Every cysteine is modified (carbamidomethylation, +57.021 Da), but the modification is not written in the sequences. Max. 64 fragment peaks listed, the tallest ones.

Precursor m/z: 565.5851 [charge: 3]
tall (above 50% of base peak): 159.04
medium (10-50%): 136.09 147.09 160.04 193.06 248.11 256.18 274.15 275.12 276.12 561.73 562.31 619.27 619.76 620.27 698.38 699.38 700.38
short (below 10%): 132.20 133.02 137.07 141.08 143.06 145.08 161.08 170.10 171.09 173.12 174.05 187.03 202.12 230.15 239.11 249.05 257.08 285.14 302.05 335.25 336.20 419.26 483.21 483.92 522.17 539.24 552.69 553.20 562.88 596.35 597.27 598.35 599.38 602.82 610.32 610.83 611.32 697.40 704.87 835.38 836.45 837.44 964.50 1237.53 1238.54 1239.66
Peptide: TGDWNGTGAHTN[+0.9840]FSTK
Confidence: 0.50
Other possibilities: TGDWN[+0.9840]GTGAHTNFSTK 0.20; something unlisted 0.30
The doubt is over which residue is modified.
Labelled peaks (top candidate):
| m/z | ion |
|---|---|
| 274.15 | b3 |
| 147.09 | y1 |
| 248.11 | y2 |
| 698.38 | y6 |
| 561.73 | y11²⁺ |
| 835.38 | y7 |
| 230.15 | y2-H2O |
| 335.25 | y3 |
| 141.08 | b2-H2O |

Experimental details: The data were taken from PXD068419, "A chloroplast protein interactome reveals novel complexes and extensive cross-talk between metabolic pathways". The sample material stems from Chlamydomonas reinhardtii. The sample: material: cells; genotype: expressing Venus-3xFLAG-tagged chloroplast protein; treatment: anti-FLAG affinity purification; medium: TP medium, air bubbling, 150 umol photons m-2 s-1 light; extract: FLAG pull-down eluate, in-gel tryptic digest. The peptides come from proteins digested with trypsin. What were the spectra measured on? Orbitrap Fusion Lumos. Expect fragment mass errors of up to 0.5 m/z.